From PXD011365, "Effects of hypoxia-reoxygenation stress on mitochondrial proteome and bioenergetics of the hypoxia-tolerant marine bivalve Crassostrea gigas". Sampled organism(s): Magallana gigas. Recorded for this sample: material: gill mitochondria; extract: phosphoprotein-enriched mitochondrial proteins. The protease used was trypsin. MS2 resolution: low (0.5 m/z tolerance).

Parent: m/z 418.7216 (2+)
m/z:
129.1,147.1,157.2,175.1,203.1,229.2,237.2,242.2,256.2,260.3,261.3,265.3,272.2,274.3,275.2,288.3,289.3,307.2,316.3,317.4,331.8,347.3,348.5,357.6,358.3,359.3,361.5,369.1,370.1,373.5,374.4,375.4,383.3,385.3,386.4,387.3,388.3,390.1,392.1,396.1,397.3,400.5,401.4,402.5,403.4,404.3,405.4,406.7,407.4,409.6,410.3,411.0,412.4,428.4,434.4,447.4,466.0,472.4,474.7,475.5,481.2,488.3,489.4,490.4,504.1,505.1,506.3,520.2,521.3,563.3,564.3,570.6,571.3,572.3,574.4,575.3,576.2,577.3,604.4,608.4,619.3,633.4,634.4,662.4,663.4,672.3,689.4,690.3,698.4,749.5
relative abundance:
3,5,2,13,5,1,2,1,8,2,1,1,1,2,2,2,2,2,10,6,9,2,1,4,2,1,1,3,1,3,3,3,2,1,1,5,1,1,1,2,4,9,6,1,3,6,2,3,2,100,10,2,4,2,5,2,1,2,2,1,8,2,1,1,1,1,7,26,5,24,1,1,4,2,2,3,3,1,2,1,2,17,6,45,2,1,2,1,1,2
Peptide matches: {"SSVESSLK": 0.90, "MAATSTVR": 0.05}
Formula: C34H61N9O15
Explained intensity: 47%
Bonds covered: 4 of 7
Observed mass: 835.429 Da
What each peak is, taking the likeliest candidate: 409.6 [parent-H2O^2+] | 662.4 [y6] | 563.3 [y5] | 175.1 [b2] | 331.8 [y6^2+] | 256.2 [b3-H2O] | 434.4 [y4] | 129.1 [y1-H2O] | 157.2 [b2-H2O] | 347.3 [y3] | 663.4 [y6 isotope] | 564.3 [y5 isotope]